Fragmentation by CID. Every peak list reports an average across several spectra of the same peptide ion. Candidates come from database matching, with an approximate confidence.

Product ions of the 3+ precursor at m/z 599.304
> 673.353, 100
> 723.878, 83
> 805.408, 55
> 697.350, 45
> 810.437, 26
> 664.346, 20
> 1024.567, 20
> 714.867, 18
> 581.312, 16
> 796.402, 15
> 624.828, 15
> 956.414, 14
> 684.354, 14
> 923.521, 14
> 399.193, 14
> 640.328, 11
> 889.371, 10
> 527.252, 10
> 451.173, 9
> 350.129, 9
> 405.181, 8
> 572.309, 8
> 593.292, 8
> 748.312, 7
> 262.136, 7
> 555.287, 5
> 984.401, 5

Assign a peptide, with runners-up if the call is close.
  DAYTPSHTLLGIQHDK, almost certain

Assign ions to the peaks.
262.14,y(2)
350.13,b(3)
399.19,y(3)
451.17,b(4)
527.25,y(4)
572.31,y(10)-H2O^2+
581.31,y(10)^2+
593.29,prec-H2O^3+
624.83,y(11)^2+
640.33,y(5)
664.35,y(12)-H2O^2+
673.35,y(12)^2+
697.35,y(6)
714.87,y(13)-H2O^2+
723.88,y(13)^2+
796.40,y(14)-H2O^2+
805.41,y(14)^2+
810.44,y(7)
923.52,y(8)
1024.57,y(9)

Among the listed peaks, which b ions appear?
b3 and b4.

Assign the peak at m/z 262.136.
Peak m/z 262.136 -> y(2): the last 2 residues (DK), charge 1+.

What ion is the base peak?
The peak at m/z 673.353 is assigned to y(12)^2+, which represents the last 12 residues (PSHTLLGIQHDK), charge 2+.

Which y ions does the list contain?
y2, y3, y4, y5, y6, y7, y8, y9, y10, y11, y12, y13 and y14.